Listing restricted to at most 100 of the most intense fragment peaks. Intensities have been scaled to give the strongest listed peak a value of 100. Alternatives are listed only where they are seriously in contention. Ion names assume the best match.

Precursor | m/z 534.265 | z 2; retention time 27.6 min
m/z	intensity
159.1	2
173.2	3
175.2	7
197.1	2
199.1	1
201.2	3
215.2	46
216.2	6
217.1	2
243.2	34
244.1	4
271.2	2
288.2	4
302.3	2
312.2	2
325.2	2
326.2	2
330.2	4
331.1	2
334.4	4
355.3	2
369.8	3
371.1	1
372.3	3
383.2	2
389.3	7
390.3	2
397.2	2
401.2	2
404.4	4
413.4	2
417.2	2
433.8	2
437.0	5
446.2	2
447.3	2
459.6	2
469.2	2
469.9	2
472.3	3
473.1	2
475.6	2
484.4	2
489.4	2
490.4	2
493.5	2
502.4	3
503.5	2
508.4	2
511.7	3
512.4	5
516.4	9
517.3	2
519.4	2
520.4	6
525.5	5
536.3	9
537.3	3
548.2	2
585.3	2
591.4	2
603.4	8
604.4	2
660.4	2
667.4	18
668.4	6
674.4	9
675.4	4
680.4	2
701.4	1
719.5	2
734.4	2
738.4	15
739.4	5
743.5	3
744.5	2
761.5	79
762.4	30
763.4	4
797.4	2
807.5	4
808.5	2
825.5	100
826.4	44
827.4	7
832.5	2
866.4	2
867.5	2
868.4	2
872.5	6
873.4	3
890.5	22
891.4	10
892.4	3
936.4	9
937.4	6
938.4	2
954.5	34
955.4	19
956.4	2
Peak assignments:
- 175.2: y1 +R
- 288.2: y2 +I
- 389.3: y3 +T
- 520.4: y4 +M
- 667.4: y5 +M[+15.9949]
- 738.4: y6 +A
- 825.5: y7 +S
- 954.5: y8 +E
- 243.2: b2 +IE
- 330.2: b3 +S
- 401.2: b4 +A
- 372.3: y3-NH3
- 502.4: y4-H2O
- 807.5: y7-H2O
- 936.4: y8-H2O
- 312.2: b3-H2O
- 215.2: a2
- 390.3: y3 iso1
- 668.4: y5 iso1
- 739.4: y6 iso1
- 808.5: y7-H2O iso1
- 826.4: y7 iso1
- 955.4: y8 iso1
Likeliest peptide: IESAM[+15.9949]MTIR (high, 95%) or IESAMM[+15.9949]TIR (very low, 5%)
Elemental formula: C43H78N12O15S2
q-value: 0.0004
Order not fixed by the main ion series: none

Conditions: Experimental condition: organism: enrichment culture (Acetobacterium wieringae and Comamonas sp.); material: cells; medium: H2/bicarbonate minimal medium; treatment: no isoprene; time: 10 days. The proteins were cleaved with trypsin. Spectra from Orbitrap Fusion Lumos, fragmentation method HCD. The fragment scans are low resolution (about ±0.5 m/z).